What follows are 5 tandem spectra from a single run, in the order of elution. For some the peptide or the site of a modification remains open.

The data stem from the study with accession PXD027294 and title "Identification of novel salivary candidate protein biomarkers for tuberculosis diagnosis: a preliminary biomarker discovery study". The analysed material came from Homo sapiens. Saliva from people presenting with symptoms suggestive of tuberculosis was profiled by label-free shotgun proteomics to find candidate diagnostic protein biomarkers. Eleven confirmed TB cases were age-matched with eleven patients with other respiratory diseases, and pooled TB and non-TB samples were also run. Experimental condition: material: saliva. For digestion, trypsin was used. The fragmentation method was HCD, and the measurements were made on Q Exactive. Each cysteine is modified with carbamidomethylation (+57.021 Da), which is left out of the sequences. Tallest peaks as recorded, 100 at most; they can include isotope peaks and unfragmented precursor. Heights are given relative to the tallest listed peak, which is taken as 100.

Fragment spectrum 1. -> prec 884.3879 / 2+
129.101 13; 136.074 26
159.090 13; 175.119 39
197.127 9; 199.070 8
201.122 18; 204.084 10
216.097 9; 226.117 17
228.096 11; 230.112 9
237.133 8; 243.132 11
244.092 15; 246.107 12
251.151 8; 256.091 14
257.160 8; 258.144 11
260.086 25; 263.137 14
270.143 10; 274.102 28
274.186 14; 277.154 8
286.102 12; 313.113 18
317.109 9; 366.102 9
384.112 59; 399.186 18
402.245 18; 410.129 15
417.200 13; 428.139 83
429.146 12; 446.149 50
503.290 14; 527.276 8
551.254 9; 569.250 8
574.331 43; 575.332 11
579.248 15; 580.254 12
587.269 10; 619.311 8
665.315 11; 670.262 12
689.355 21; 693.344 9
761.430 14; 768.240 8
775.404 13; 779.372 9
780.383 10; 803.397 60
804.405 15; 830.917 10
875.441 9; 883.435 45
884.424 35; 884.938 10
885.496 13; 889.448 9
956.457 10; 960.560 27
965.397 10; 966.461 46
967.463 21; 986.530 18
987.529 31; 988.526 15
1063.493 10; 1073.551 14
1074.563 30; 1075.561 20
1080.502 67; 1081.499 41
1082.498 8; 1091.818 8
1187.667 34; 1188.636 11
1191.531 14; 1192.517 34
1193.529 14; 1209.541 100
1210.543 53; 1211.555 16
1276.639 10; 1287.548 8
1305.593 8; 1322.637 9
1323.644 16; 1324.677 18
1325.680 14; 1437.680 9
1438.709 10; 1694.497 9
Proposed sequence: [Formyl]-TGSGDIENYNDATQVR, tentative; or T[Formyl]GSGDIENYNDATQVR, speculative; or TGS[Formyl]GDIENYNDATQVR, speculative
Too few site-determining ions to place the modification firmly.
Neutral mass: 1766.761 Da
Explained peaks (first sequence):
ion	m/z
y1+	175.119
y2+	274.186
y3+	402.245
y4+	503.290
y5+	574.331
y6+	689.355
y7+	803.397
y8+	966.461
y9+	1080.502
y10+	1209.541
y11+	1322.637
y12+	1437.680
b3+	274.102
b5+	446.149
b9+	965.397
y2-NH3+	257.160
y9-NH3+	1063.493
y10-H2O+	1191.531
y10-NH3+	1192.517
y11-NH3+	1305.593
b3-H2O+	256.091
b4-H2O+	313.113
b5-H2O+	428.139
b7-H2O+	670.262
a3+	246.107
internal EN-CO	216.097
internal TQ	230.112
internal IE	243.132
internal EN	244.092
internal SGD	260.086
internal GSGD	317.109
immonium Y	136.074
b5-H2O+ iso1	429.146
y5+ iso1	575.332
y7+ iso1	804.405
y8+ iso1	967.463
y9+ iso1	1081.499
y9+ iso2	1082.498
y10-NH3+ iso1	1193.529
y10+ iso1	1210.543
y10+ iso2	1211.555

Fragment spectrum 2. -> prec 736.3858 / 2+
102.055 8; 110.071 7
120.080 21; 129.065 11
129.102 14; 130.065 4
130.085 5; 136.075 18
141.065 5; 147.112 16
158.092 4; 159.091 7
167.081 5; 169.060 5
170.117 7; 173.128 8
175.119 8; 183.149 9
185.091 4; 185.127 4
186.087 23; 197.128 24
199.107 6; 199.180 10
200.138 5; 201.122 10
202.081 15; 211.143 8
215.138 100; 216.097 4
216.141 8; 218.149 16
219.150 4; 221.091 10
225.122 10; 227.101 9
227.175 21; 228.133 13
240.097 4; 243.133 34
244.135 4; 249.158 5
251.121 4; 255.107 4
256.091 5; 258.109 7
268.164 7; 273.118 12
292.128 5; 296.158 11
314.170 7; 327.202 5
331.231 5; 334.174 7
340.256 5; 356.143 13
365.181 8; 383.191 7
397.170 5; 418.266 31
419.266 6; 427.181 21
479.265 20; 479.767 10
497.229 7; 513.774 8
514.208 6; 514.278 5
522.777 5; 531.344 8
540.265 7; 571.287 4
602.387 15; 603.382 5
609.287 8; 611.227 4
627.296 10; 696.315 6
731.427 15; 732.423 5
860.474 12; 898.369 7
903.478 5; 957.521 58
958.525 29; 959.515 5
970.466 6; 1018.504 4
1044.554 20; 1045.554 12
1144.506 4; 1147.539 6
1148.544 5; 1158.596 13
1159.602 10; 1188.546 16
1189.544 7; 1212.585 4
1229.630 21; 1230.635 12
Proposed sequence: EIANSPEEAISLAK, firm
Molecular formula: C63H106N16O24
Calculated mass: 1470.7566 Da
Precursor mass error: +0.3 ppm
Taxon: Homo sapiens
Neutral mass: 1470.757 Da
Cleavage: one end was not made by the enzyme
Explained peaks:
ion	m/z
y1+	147.112
y2+	218.149
y3+	331.231
y4+	418.266
y5+	531.344
y6+	602.387
y7+	731.427
y8+	860.474
y9+	957.521
y9++	479.265
y10+	1044.554
y10++	522.777
y11+	1158.596
y12+	1229.630
b2+	243.133
b3+	314.170
y1-H2O+	129.102
y1-NH3+	130.085
y2-H2O+	200.138
y2-NH3+	201.122
y10-H2O++	513.774
y11-NH3++	571.287
b2-H2O+	225.122
b3-H2O+	296.158
b5-H2O+	497.229
a1+	102.055
a2+	215.138
internal AN-CO	158.092
internal SP-H2O	167.081
internal SP	185.091
internal IA	185.127
internal AN	186.087
internal PE-CO	199.107
internal NS	202.081
internal PE	227.101
internal ANS-H2O	255.107
internal ANS	273.118
internal PEE	356.143
internal PEEA	427.181
internal PEEAI	540.265
internal PEEAIS	627.296
a2+ iso1	216.141
b2+ iso1	244.135
y4+ iso1	419.266
y9++ iso1	479.767
y10-H2O++ iso1	514.278
y7+ iso1	732.423
y9+ iso1	958.525
y10+ iso1	1045.554
y11+ iso1	1159.602
y12+ iso1	1230.635

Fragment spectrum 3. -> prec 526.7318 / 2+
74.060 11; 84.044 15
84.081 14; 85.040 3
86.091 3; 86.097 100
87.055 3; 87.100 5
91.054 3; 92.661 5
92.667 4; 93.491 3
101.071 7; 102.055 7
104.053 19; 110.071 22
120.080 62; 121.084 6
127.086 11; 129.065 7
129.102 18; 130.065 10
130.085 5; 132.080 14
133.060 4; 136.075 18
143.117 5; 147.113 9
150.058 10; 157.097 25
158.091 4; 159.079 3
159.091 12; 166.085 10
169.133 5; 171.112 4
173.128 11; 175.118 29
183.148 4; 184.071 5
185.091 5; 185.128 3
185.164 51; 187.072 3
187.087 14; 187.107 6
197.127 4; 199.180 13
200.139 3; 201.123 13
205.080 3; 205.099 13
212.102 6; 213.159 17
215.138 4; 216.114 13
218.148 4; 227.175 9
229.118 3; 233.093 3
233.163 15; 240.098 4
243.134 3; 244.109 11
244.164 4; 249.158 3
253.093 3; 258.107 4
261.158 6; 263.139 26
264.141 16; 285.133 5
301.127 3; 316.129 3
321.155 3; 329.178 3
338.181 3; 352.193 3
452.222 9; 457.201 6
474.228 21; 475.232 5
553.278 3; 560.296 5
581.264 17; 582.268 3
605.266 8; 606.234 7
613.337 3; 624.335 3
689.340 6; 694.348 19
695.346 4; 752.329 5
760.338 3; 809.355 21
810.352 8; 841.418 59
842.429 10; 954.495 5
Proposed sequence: GWGFMPSDR, fair
Neutral mass: 1051.449 Da
Explained peaks:
ion	m/z
y1+	175.118
y4+	474.228
y5+	605.266
y6+	752.329
y7+	809.355
b2+	244.109
b3+	301.127
y1-NH3+	158.091
y4-NH3+	457.201
a2+	216.114
internal MPS	316.129
immonium M	104.053
immonium F	120.080
immonium W	159.091
immonium F iso1	121.084
y4+ iso1	475.232
y7+ iso1	810.352

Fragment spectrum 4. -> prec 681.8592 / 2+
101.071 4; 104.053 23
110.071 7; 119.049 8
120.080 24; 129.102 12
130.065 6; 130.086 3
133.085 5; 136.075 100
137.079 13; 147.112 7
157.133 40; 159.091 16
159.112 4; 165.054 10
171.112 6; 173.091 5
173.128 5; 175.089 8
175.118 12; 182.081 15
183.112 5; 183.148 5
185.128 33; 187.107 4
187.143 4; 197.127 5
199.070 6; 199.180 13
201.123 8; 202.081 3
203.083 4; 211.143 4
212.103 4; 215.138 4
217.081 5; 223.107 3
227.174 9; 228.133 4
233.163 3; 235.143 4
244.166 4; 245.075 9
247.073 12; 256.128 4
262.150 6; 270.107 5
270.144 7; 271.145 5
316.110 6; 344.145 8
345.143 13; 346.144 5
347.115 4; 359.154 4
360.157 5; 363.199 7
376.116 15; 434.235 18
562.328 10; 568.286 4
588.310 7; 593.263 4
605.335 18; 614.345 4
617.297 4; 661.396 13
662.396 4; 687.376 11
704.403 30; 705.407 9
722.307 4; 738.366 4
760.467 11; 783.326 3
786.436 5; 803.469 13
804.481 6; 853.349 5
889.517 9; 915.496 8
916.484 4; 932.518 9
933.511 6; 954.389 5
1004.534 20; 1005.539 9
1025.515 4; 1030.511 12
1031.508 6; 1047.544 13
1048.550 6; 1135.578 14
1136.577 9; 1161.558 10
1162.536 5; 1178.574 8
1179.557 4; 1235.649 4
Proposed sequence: ALMDEVVK[Carbamyl]ATSR, good
Molecular formula: C56H99N17O20S
Calculated mass: 1361.6973 Da
Precursor mass error: +4.8 ppm
Taxon: Homo sapiens
Neutral mass: 1361.704 Da
Explained peaks:
ion	m/z
y1+	175.118
y2+	262.150
y3+	363.199
y4+	434.235
y5+	605.335
y6+	704.403
y7+	803.469
y8+	932.518
y9+	1047.544
y10+	1178.574
b2+	185.128
y5-NH3+	588.310
y6-NH3+	687.376
y7-NH3+	786.436
y8-NH3+	915.496
y9-NH3+	1030.511
y10-NH3+	1161.558
a2+	157.133
internal DEV	344.145
internal LMD	360.157
internal MDE	376.116
immonium M	104.053
y6+ iso1	705.407
y9-NH3+ iso1	1031.508
y9+ iso1	1048.550

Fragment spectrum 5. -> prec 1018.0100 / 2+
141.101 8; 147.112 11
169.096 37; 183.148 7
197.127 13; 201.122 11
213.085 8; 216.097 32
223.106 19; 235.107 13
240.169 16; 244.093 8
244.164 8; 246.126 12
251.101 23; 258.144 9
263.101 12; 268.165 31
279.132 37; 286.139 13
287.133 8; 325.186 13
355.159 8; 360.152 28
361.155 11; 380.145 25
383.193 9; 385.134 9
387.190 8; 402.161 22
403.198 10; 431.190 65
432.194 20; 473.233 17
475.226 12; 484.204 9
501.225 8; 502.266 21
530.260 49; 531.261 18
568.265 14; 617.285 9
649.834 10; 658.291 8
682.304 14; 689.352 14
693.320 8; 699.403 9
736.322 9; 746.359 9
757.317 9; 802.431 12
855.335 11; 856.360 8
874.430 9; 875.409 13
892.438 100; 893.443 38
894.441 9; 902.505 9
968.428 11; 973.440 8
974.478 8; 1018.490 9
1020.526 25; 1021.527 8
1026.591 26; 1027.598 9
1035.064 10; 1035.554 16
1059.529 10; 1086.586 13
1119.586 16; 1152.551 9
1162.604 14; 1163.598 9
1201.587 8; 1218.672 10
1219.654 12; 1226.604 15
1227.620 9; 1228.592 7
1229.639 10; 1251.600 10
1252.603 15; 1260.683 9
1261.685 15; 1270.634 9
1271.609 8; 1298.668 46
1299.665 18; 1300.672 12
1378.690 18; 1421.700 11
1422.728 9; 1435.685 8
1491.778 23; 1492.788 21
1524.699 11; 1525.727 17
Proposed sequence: TNEGVLCVVK[Carbamyl]PLNYEEK, good
Molecular formula: C88H143N23O30S
Calculated mass: 2034.0092 Da
Precursor mass error: -1.8 ppm
Taxon: Homo sapiens
Neutral mass: 2034.005 Da
Explained peaks:
ion	m/z
y1+	147.112
y4+	568.265
y5+	682.304
y7+	892.438
y9+	1162.604
y10+	1261.685
y11+	1421.700
b2+	216.097
b4+	402.161
b5+	501.225
y2-H2O+	258.144
y3-H2O+	387.190
y7-H2O+	874.430
y7-NH3+	875.409
b4-NH3+	385.134
b5-NH3+	484.204
b7-NH3+	757.317
a5+	473.233
internal EGV	286.139
internal PLN	325.186
y7+ iso1	893.443
y7+ iso2	894.441
y9+ iso1	1163.598